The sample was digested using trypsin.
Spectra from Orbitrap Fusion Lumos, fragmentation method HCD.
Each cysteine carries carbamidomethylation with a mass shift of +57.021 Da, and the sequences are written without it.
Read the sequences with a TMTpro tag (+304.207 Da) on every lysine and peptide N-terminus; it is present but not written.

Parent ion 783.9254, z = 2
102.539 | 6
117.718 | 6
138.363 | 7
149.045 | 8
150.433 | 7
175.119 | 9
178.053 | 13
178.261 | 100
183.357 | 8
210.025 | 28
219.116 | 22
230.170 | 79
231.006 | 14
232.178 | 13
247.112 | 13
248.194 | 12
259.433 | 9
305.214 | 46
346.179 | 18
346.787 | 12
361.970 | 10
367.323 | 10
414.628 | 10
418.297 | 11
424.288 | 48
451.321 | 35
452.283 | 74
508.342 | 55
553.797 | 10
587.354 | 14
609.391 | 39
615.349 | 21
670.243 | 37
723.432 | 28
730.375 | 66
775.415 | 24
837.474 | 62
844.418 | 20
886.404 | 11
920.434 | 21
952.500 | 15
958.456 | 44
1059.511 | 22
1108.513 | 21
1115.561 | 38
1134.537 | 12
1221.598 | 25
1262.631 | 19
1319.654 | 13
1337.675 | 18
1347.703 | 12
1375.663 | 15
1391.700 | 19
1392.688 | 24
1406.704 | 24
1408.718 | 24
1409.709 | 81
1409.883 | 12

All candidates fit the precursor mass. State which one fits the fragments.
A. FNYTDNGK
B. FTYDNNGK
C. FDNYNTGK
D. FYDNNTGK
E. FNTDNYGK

D = FYDNNTGK.

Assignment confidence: almost certain
Marked peaks: 305.214: tag ion, 424.288: a1, 451.321: y1, 452.283: b1, 508.342: y2, 587.354: a2, 609.391: y3, 615.349: b2, 723.432: y4, 730.375: b3, 775.415: precursor-NH3++, 837.474: y5, 844.418: b4, 952.500: y6, 958.456: b5, 1059.511: b6, 1115.561: y7